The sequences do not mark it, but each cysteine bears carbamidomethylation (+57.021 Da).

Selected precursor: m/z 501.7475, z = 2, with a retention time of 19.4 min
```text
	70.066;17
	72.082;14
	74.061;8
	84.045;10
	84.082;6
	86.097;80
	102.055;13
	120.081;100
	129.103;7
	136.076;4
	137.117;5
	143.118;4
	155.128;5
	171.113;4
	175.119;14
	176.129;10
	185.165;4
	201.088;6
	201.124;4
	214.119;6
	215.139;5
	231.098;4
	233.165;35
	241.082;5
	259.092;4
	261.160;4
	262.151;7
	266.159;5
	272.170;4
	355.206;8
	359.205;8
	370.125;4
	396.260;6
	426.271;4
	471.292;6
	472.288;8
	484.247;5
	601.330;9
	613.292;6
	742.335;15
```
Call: FLEEEAEK[Label:13C(6)15N(2)] (good)
Modifications: a heavy SILAC label on K8
Calculated monoisotopic mass: 1001.4797 Da
Precursor mass error: +0.8 ppm
Bond coverage: 5 of 7
From protein: Plectin (Plec, Q9QXS1)
Taxon: Mus musculus
Order taken from the database: F1-L2, A6-E7
Assignments: 84.045: E-H2O immonium, 86.097: L/I immonium, 102.055: E immonium, 120.081: F immonium, 137.117: y1-H2O, 155.128: y1, 201.088: int. EA, 231.098: int. EE-CO, 233.165: a2, 241.082: int. EE-H2O, 259.092: int. EE, 261.160: b2, 266.159: y2-H2O, 355.206: y3, 484.247: y4, 613.292: y5, 742.335: y6

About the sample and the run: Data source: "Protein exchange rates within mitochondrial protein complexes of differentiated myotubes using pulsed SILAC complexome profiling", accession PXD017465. The biological source of the sample is Mus musculus. Experimental condition: strain: C2C12; material: differentiated myotubes, mitochondrial fraction; treatment: pulsed SILAC heavy arginine and lysine; time: 7 hours labelling. Cleaved with trypsin. Spectra were acquired by HCD fragmentation; the instrument was Q Exactive.